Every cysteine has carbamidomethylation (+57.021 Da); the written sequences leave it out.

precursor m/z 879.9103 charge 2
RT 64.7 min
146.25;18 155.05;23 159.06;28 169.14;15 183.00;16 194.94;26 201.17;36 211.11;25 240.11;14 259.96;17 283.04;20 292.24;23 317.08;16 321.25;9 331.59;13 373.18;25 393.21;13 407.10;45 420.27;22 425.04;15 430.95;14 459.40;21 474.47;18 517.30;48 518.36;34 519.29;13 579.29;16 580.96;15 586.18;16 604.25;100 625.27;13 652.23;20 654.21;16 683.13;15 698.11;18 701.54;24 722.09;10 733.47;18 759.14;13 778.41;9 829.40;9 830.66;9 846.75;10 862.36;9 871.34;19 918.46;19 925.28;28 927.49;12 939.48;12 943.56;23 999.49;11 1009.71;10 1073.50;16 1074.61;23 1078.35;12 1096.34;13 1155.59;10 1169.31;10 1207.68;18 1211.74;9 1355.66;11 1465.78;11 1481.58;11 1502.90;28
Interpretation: QQGPCDLNLESPCLK [very strong]
Mods: only the fixed ones
Chemical formula: C72H119N21O26S2
Calculated monoisotopic mass: 1757.8077 Da
Share of listed intensity explained: 26%
Bonds covered: 6 of 14
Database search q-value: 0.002
Measured neutral mass: 1757.806 Da
Stretches of unproven order: G3-D6, L7-L9, C13-K15
Assignments:
146.25;18 [unknown] 155.05;23 [unknown] 159.06;28 [unknown] 169.14;15 [unknown] 183.00;16 [unknown] 194.94;26 [unknown] 201.17;36 [unknown] 211.11;25 [unknown] 240.11;14 [b2-NH3] 259.96;17 [unknown] 283.04;20 [unknown] 292.24;23 [unknown] 317.08;16 [unknown] 321.25;9 [unknown] 331.59;13 [unknown] 373.18;25 [unknown] 393.21;13 [b4-H2O] 407.10;45 [unknown] 420.27;22 [y3] 425.04;15 [unknown] 430.95;14 [unknown] 459.40;21 [unknown] 474.47;18 [unknown] 517.30;48 [y4] 518.36;34 [unknown] 519.29;13 [unknown] 579.29;16 [unknown] 580.96;15 [unknown] 586.18;16 [unknown] 604.25;100 [y5] 625.27;13 [unknown] 652.23;20 [unknown] 654.21;16 [unknown] 683.13;15 [unknown] 698.11;18 [unknown] 701.54;24 [unknown] 722.09;10 [unknown] 733.47;18 [y6] 759.14;13 [unknown] 778.41;9 [unknown] 829.40;9 [y7-NH3] 830.66;9 [unknown] 846.75;10 [unknown] 862.36;9 [unknown] 871.34;19 [unknown] 918.46;19 [unknown] 925.28;28 [unknown] 927.49;12 [unknown] 939.48;12 [unknown] 943.56;23 [y8-NH3] 999.49;11 [unknown] 1009.71;10 [unknown] 1073.50;16 [y9] 1074.61;23 [unknown] 1078.35;12 [unknown] 1096.34;13 [unknown] 1155.59;10 [b10] 1169.31;10 [unknown] 1207.68;18 [unknown] 1211.74;9 [unknown] 1355.66;11 [unknown] 1465.78;11 [unknown] 1481.58;11 [b13-H2O] 1502.90;28 [y13]

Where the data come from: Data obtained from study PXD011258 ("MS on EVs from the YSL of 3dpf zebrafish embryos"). Taxon: Danio rerio. Digest: trypsin. Run on LTQ Orbitrap, fragmented with HCD. Fragments were measured at unit resolution, so match them within 0.5 m/z.